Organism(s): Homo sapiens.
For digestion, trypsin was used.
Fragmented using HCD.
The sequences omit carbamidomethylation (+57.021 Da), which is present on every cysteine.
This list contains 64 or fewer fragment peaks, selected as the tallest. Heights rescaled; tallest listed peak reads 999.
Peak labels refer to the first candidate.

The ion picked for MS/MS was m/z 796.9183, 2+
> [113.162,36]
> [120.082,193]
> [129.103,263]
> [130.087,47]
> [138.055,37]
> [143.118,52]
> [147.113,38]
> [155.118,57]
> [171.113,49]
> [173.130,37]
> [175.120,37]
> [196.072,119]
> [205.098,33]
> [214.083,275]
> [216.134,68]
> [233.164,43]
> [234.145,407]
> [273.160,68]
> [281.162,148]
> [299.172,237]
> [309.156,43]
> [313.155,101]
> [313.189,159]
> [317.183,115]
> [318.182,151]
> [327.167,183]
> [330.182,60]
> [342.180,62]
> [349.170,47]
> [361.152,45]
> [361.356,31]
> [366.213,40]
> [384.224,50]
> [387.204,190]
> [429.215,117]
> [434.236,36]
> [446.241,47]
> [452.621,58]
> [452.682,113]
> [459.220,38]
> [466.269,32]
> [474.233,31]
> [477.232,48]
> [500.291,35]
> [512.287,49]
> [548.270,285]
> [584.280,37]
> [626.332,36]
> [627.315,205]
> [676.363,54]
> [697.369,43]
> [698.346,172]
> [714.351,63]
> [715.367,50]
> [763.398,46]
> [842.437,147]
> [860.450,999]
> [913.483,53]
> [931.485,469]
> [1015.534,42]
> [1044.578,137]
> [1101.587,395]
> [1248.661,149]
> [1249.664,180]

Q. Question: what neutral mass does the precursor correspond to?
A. In daltons, 1591.822, from (m/z − 1.00728) × 2.

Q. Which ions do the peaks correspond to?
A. 147.113 y1, 234.145 y2, 349.170 y3, 477.232 y4, 548.270 y5, 676.363 y6, 763.398 y7, 860.450 y8, 931.485 y9, 1044.578 y10, 1101.587 y11, 1248.661 y12, 129.103 y1-18, 130.087 y1-17, 216.134 y2-18, 459.220 y4-18, 842.437 y8-18, 913.483 y9-18, 214.083 b3-18, 327.167 b4-18, 474.233 b5-18, 143.118 internal GL-28, 171.113 internal GL, 205.098 internal FG, 313.189 internal PSK, 318.182 internal IFG, 384.224 internal APSK, 512.287 internal PSKAQ, 627.315 internal PSKAQD, 120.082 Imm-F, 1249.664 y12 M+1

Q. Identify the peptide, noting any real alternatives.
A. GSSIFGLAPSKAQDSK [firm]

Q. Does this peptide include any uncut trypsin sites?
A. No cut occurred after K11, so the count is 1.